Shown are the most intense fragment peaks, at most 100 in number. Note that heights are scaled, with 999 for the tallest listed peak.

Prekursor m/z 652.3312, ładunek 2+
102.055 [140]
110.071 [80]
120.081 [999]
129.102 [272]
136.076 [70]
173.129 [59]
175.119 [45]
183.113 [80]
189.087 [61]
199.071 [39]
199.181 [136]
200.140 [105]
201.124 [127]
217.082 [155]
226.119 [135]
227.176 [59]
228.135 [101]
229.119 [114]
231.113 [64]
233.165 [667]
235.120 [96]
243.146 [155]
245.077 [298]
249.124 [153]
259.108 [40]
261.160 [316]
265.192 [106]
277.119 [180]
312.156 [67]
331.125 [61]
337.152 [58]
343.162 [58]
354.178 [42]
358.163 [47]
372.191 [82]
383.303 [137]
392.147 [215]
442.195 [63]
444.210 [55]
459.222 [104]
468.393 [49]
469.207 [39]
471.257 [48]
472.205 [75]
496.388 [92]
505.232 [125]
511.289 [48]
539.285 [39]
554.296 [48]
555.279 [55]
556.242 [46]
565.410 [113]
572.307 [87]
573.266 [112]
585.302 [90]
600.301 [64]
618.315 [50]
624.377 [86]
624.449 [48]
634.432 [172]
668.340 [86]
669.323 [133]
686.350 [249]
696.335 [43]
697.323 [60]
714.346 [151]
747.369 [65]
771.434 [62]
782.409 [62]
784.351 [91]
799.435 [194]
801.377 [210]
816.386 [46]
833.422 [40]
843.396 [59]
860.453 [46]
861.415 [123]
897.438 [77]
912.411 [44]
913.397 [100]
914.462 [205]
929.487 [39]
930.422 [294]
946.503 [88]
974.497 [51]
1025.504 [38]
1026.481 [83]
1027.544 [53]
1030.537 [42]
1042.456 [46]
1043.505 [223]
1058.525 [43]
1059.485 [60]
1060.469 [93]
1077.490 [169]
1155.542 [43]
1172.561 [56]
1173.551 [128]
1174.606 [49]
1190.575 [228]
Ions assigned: 261.16 -> y(2); 129.10 -> y(1)-H2O; 686.35 -> b(5); 1043.51 -> b(8); 914.46 -> b(7); 799.44 -> b(6); 243.15 -> y(2)-H2O; 102.06 -> Imm-E; 669.32 -> b(5)-NH3; 505.23 -> y(4); 573.27 -> b(4); 668.34 -> b(5)-H2O; 1026.48 -> b(8)-NH3; 372.19 -> y(3)-H2O; 897.44 -> b(7)-NH3; 472.21 -> internal IN(deam)EN; 136.08 -> Imm-Y; 600.30 -> y(5)-H2O; 771.43 -> a(6); 782.41 -> b(6)-NH3; 618.32 -> y(5); 358.16 -> internal IN(deam)E; 556.24 -> b(4)-NH3; 1025.50 -> b(8)-H2O
Rank 1: (ac)-E(pyro)YQKLIN(deam)ENK
Estimated confidence: 99%
Alternative assignments: none found
Mods: acetylation on the N-terminus, cyclisation to pyroglutamate on E1 and deamidation on N7
Calculated mass: 1302.6456 Da
Mass error: +1.7 ppm
Share of listed intensity explained: 26%
Bond coverage: 5 of 9
Order taken from the database: E1-K4, N9-K10

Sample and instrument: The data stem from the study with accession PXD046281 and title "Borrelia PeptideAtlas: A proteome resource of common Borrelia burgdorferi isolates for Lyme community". Sampled organism(s): Borreliella burgdorferi. Experimental condition: run type: fraction series; strain: B31-5A4; extract: total proteome, high pH reversed-phase fractionation; fraction: fraction 12.